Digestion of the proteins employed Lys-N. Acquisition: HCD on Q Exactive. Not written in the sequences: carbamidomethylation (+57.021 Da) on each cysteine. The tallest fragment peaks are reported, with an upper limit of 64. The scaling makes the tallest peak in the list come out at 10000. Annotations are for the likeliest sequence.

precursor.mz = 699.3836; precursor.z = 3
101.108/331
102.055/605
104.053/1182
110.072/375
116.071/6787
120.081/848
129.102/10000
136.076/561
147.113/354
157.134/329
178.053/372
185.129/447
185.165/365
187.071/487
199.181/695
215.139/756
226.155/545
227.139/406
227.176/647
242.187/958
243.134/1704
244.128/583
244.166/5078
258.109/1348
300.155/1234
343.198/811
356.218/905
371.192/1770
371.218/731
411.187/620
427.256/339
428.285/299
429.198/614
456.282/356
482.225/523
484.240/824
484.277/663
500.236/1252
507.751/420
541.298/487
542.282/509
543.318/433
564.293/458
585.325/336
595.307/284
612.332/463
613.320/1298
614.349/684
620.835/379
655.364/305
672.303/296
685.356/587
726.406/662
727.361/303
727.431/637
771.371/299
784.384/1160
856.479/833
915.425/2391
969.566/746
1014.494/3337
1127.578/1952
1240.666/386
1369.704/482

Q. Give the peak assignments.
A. y_1 = 116.071, y_2 = 244.166, y_4 = 428.285, y_5 = 543.318, y_6 = 614.349, y_7 = 727.431, y_8 = 856.479, y_9 = 969.566, b_2 = 244.128, b_5 = 541.298, b_6 = 612.332, b_7 = 727.361, b_8 = 784.384, b_9 = 915.425, b_10 = 1014.494, b_10++ = 507.751, b_11 = 1127.578, b_11++ = 564.293, b_12 = 1240.666, b_12++ = 620.835, b_13 = 1369.704, b_13++ = 685.356, y_2-H2O = 226.155, y_2-NH3 = 227.139, b_4-NH3 = 411.187, b_6-NH3 = 595.307, a_1 = 101.108, internal-LA-CO = 157.134, internal-LA = 185.129, internal-AD = 187.071, internal-IL-CO = 199.181, internal-LE-CO = 215.139, internal-IL = 227.176, internal-IK = 242.187, internal-LE = 243.134, internal-ADA = 258.109, internal-LAD = 300.155, internal-ILE = 356.218, internal-LADA = 371.192, internal-LELA = 427.256, internal-ELAD = 429.198, internal-PSLAD = 484.240, immonium E = 102.055, immonium M = 104.053

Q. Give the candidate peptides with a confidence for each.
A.
1) KDPSLADGMVILELADAIKP (confidence 99%)

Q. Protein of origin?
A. Uncharacterized protein (BOX15_Mlig000734g1, A0A267GII4), residues 552 to 571 (not unique: other genes encoding it, 2).